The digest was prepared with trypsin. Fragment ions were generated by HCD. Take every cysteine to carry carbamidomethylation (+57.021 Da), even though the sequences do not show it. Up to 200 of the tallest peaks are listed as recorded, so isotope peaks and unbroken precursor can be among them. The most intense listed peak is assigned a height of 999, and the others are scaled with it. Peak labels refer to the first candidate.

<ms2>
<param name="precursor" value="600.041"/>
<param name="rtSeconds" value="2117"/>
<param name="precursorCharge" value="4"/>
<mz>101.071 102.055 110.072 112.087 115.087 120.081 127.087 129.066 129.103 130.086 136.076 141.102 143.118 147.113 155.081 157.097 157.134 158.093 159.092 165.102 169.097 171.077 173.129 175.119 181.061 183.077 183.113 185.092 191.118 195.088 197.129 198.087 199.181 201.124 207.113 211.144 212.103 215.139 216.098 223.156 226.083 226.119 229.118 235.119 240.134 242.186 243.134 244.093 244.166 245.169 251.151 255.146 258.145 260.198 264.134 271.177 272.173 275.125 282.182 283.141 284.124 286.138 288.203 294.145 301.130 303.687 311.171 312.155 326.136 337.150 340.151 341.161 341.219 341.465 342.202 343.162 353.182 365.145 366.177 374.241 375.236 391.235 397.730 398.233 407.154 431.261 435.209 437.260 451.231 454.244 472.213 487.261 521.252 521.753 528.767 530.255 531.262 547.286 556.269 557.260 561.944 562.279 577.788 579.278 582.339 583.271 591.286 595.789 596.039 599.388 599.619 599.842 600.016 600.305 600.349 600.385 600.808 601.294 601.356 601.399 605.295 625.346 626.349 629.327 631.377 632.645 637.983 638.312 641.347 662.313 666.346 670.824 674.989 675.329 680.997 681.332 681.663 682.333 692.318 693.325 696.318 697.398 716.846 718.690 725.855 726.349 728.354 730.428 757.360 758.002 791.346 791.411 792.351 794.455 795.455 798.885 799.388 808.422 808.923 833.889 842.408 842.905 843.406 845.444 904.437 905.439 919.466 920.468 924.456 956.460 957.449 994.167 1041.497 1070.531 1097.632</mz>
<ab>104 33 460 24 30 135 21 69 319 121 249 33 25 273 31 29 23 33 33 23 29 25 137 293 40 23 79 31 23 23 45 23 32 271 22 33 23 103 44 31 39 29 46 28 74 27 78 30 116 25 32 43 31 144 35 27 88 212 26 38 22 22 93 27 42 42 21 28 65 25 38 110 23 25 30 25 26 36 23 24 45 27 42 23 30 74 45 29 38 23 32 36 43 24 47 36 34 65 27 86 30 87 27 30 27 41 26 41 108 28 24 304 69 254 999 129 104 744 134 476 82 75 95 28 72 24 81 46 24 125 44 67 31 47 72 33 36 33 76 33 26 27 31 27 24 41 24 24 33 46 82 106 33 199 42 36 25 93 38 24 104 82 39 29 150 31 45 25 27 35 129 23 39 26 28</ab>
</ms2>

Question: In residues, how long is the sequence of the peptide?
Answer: It contains 20 residues.

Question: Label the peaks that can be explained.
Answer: a1 = 101.07 | imm E = 102.06 | imm H = 110.07 | imm R-17 = 112.09 | y1-18 = 129.10 | y1-17 = 130.09 | y1 = 147.11 | a2 = 216.10 | b2-18 = 226.08 | SLG-18 internal = 240.13 | y2-18 = 242.19 | b2 = 244.09 | SLG internal = 258.15 | y2 = 260.20 | b3-17 = 340.15 | LEV internal = 342.20 | y3 = 374.24 | y4 = 431.26 | y8-18^2 = 451.23 | y9^2 = 528.77 | y14^3 = 561.94 | prec-17^4 = 595.79 | prec-17^4 13C = 596.04 | y6 = 631.38 | y16^3 = 637.98 | y16^3 13C = 638.31 | b11-18^2 = 662.31 | y17^3 = 681.00 | y17^3 13C = 681.33 | y17^3 13C2 = 681.66 | b6-18 = 696.32 | y18^3 = 718.69 | y7 = 791.41 | y14^2 = 842.41 | y14^2 13C = 842.91 | y14^2 13C2 = 843.41 | y8 = 919.47 | y8 13C = 920.47

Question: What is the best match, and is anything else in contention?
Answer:
* QDLEVEVRDEQHQCSLGNLK	0.99

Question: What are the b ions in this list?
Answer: b2.

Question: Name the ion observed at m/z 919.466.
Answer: m/z 919.466 = y8; the last 8 residues (QCSLGNLK), charge 1+.